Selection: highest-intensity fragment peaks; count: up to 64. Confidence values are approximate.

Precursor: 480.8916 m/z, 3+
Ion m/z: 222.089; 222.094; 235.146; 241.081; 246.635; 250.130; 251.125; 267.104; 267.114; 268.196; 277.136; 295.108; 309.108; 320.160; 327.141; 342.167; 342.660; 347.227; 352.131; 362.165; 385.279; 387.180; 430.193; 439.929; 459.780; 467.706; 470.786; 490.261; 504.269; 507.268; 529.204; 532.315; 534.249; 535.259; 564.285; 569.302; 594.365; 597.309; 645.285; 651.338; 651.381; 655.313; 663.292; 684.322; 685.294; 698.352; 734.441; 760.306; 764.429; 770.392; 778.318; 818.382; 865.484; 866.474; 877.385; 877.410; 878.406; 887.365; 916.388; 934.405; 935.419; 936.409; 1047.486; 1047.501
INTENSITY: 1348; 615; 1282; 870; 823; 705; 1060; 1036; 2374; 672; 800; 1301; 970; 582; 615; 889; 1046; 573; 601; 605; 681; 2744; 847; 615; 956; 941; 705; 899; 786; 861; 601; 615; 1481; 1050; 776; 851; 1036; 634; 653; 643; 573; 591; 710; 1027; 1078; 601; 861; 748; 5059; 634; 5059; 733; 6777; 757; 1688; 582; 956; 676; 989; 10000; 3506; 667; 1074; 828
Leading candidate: MYVIGVDEFHCK
Conf.: firm, 99%
Modifications: none | Elemental formula: C65H97N15O18S2 | Monoisotopic mass: 1439.6577 Da | Explained intensity: 40% | Cleavages seen: 9 of 11 | Taxon: Candidatus Lokiarchaeum | Precursor neutral mass: 1439.653 Da | Residues whose order the peaks leave open: H10-K12
Peak assignments:
387.180  y3
534.249  y4
663.292  y5
778.318  y6
877.385  y7
934.405  y8
467.706  y8^2
1047.486  y9
655.313  y11^2
295.108  b2
507.268  b4
564.285  b5
645.285  y5-18
760.306  y6-18
430.193  y7-18^2
916.388  y8-18
267.114  a2
529.204  DEFH internal

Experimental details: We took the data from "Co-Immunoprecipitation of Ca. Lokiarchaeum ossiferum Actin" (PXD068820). Derived from Candidatus Lokiarchaeum ossiferum. Sample details: material: formaldehyde-crosslinked cell lysate; treatment: anti-Lokiactin antibody pull-down; extract: immunoprecipitation, on-bead digest. The proteins had been digested by trypsin. Which instrument? timsTOF HT.